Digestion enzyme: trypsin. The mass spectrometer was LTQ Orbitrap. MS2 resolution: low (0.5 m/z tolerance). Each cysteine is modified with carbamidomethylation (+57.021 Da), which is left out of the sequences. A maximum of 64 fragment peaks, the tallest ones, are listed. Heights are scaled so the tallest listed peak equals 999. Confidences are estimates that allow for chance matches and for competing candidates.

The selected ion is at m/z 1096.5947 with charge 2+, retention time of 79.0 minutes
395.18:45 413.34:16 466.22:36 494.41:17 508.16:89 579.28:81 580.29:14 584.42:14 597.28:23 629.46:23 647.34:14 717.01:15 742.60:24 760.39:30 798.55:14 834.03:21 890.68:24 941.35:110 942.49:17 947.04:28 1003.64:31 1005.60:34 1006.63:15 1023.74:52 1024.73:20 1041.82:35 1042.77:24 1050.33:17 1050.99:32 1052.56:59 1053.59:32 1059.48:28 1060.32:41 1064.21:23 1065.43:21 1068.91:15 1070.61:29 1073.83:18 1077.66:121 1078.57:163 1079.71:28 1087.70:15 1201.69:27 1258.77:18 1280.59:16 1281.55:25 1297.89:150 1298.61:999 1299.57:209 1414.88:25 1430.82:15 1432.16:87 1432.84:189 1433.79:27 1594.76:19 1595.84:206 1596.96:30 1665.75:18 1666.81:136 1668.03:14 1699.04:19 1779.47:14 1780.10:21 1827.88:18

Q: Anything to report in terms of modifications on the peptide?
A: Yes. To report: a heavy SILAC label on K8 and a heavy SILAC label on R19.

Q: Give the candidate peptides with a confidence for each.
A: SVLLLAYK[Label:13C(6)]PMEGNFEEIAR[Label:13C(6)] (99%)

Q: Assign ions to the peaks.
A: 941.35 = y8+, 1070.61 = y9+ +E, 1201.69 = y10+ +M, 1298.61 = y11+ +P, 1432.84 = y12+ +K[Label:13C(6)], 1595.84 = y13+ +Y, 1666.81 = y14+ +A, 834.03 = y14++, 1780.10 = y15+ +L, 890.68 = y15++, 947.04 = y16++ +L, 1003.64 = y17++ +L, 597.28 = b6+, 760.39 = b7+ +Y, 1827.88 = b16+, 1052.56 = y9-H2O+, 1281.55 = y11-NH3+, 1414.88 = y12-H2O+, 395.18 = b4-H2O+, 508.16 = b5-H2O+, 579.28 = b6-H2O+, 742.60 = b7-H2O+, 580.29 = b6-H2O+ 13C, 942.49 = y8+ 13C, 1299.57 = y11+ 13C, 1433.79 = y12+ 13C, 1596.96 = y13+ 13C

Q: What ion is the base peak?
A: Assignment for m/z 1298.61: y11+, i.e. the last 11 residues (PMEGNFEEIAR), charge 1+.